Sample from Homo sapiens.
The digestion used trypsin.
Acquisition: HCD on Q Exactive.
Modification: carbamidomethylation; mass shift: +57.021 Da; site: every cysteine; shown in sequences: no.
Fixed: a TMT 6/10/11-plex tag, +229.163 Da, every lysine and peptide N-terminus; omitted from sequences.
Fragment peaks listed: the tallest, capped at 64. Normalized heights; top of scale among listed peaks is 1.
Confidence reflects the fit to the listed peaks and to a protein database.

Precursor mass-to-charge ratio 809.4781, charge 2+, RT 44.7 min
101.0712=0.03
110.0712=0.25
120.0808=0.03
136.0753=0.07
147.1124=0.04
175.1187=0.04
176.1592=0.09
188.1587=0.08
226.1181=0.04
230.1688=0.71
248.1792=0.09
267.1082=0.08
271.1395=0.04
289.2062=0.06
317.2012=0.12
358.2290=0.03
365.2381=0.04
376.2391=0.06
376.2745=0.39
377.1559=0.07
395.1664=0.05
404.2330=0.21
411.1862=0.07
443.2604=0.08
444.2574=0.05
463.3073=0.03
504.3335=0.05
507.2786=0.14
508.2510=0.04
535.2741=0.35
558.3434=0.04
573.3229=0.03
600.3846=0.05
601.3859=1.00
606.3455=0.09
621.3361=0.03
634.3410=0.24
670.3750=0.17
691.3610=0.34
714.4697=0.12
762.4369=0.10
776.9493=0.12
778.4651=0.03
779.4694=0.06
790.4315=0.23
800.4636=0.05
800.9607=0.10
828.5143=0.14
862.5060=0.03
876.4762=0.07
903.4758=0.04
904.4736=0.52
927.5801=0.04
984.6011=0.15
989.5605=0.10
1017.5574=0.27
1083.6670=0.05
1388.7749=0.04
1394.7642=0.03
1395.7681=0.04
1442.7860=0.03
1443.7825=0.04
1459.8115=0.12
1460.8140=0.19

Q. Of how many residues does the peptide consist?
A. The peptide is 11 residues long.

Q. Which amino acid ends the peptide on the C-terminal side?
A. Residue: lysine (K).

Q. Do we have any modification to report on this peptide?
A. No, none to report.

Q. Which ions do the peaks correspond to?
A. 376.2745: y1; 504.3335: y2; 601.3859: y3; 714.4697: y4; 828.5143: y5; 927.5801: y6; 984.6011: y7; 1083.6670: y8; 317.2012: b1; 404.2330: b2; 535.2741: b3; 634.3410: b4; 691.3610: b5; 790.4315: b6; 904.4736: b7; 1017.5574: b8; 289.2062: a1; 376.2391: a2; 507.2786: a3; 606.3455: a4; 762.4369: a6; 876.4762: a7; 989.5605: a8; 800.4636: parent-H2O++; 800.9607: parent-NH3++; 226.1181: internal PQ; 271.1395: internal GVN; 101.0712: immonium Q; 230.1688: intact tag

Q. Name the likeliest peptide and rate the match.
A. SSMVGVNLPQK (0.99)

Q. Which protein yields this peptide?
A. Phosphoglycerate kinase 1 (PGK1, P00558), residues 174 to 184.

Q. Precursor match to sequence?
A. Theoretical m/z 809.4736; mass error +5.6 ppm.

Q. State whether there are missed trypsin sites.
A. No.